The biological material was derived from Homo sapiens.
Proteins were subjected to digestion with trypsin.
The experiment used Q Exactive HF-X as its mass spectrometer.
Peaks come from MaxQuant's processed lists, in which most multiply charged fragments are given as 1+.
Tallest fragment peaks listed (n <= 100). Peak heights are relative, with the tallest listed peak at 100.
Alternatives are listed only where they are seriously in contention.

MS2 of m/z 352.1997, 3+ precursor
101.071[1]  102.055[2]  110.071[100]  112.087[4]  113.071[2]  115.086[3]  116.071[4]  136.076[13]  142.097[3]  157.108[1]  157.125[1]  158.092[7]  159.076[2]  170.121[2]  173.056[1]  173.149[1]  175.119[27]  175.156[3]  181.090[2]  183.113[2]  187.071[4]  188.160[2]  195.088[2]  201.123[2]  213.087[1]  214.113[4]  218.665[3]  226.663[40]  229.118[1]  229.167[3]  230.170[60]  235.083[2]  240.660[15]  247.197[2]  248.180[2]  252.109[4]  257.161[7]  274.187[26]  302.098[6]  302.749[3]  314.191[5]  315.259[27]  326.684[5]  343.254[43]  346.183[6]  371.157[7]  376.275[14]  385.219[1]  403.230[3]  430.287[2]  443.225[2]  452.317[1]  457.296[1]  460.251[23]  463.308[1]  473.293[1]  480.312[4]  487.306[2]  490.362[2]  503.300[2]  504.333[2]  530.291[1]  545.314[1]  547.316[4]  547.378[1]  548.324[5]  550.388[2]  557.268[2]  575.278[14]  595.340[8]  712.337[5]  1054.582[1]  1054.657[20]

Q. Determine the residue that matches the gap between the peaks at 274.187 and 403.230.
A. Delta = 129.043; match: glutamate (E) (residue mass 129.043).

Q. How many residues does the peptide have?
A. Peptide length = 7 residues.

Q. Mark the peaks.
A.
immonium H 110.07
tag ion 230.17
b1 343.25
y1 175.12
a1 315.26
y2 274.19
y4 460.25
b2^2 240.66
y5 575.28
b3 595.34
y2-NH3 257.16
y1-NH3 158.09
internal DGE 302.10
y6 712.34
b4^2 326.68
b2 480.31
internal GE 187.07
immonium R-NH3 112.09
y3 403.23
y5-H2O 557.27
immonium E 102.06
internal EV-CO 201.12
y4-NH3 443.23
internal GE-CO 159.08
internal DG 173.06
p 1054.58
y3-H2O 385.22
a2 452.32
y1-H2O 157.11
internal EV 229.12

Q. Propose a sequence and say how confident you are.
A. [+229.1629]-IHDGEVR
Conf.: very high
Close rivals: none

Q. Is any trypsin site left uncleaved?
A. None present.

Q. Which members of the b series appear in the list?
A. b1, b2, b3 and b4.

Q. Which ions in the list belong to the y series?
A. y1, y2, y3, y4, y5 and y6.

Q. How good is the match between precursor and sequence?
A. The m/z calculates to 352.1996, so the error is +0.3 ppm.